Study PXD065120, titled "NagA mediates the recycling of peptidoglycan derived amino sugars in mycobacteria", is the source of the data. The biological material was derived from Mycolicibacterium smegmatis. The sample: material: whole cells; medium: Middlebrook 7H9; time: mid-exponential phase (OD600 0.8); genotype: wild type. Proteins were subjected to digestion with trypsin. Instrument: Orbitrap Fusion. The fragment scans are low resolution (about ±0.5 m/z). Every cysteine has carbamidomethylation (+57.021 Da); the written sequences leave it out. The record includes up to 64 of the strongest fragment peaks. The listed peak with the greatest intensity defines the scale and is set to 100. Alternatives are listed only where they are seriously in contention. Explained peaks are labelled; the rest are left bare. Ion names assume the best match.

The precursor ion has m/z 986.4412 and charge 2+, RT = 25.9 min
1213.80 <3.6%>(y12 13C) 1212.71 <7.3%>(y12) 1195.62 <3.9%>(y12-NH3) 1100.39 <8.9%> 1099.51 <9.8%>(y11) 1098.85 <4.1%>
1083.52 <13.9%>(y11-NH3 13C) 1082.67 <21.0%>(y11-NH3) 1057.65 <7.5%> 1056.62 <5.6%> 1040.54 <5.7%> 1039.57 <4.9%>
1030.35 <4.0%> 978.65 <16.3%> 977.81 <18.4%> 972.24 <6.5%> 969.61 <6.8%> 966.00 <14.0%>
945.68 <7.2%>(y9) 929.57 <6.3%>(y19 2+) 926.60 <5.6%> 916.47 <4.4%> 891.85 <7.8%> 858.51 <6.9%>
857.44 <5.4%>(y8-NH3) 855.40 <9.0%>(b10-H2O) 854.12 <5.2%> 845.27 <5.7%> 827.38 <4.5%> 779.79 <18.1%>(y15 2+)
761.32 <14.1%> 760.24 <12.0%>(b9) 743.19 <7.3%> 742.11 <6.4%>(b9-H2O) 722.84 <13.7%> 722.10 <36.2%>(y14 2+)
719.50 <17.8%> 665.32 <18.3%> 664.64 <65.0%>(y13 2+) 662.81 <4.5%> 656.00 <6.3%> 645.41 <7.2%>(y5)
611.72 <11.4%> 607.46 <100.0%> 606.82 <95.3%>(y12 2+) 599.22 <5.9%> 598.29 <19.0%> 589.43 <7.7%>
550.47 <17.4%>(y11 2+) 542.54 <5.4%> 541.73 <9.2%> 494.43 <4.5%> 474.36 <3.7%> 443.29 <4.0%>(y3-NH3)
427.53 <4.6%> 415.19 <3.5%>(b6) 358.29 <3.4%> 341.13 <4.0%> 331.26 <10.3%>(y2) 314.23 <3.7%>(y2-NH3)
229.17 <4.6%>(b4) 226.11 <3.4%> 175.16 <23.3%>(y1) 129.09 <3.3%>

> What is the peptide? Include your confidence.
GGGGGEDDDLPGASAAGQERR, confident, 99%

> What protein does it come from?
Prokaryotic ubiquitin-like protein Pup (pup, A0QZ48), residues 9 to 29.

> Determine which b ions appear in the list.
b4, b6 and b9.

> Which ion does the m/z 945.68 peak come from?
The ion y9 gives the peak at m/z 945.68; it corresponds to the last 9 residues (ASAAGQERR), charge 1+.

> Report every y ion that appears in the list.
y1, y2, y5, y9, y11, y12, y13, y14, y15 and y19.